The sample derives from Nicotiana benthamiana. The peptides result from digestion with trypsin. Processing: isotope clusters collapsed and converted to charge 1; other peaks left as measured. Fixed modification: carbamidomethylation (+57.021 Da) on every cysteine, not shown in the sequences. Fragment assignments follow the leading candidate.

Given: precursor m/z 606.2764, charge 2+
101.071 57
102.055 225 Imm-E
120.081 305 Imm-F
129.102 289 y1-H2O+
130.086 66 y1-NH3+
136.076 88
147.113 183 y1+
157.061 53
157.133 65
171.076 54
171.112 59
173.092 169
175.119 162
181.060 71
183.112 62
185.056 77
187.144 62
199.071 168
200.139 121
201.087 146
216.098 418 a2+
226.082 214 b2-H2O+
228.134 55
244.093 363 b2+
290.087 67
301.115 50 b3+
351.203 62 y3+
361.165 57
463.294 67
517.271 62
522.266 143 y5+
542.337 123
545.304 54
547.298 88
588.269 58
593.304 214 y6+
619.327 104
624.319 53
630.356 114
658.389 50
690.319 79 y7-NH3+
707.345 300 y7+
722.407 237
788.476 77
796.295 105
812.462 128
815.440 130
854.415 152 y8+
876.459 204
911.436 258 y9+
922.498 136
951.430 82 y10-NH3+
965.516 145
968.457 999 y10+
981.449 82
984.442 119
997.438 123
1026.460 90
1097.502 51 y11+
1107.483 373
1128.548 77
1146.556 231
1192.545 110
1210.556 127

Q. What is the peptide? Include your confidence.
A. NEGGFNANGGFK
Estimated confidence: 0.99

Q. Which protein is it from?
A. Zinc finger CCCH domain-containing protein 14-like (LOC104229703, A0A1U7WTR3, Nicotiana sylvestris), residues 9 to 20; it is shared, with other genes numbering 1.

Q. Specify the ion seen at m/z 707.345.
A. The signal at m/z 707.345 corresponds to y7+, namely the last 7 residues (NANGGFK), charge 1+.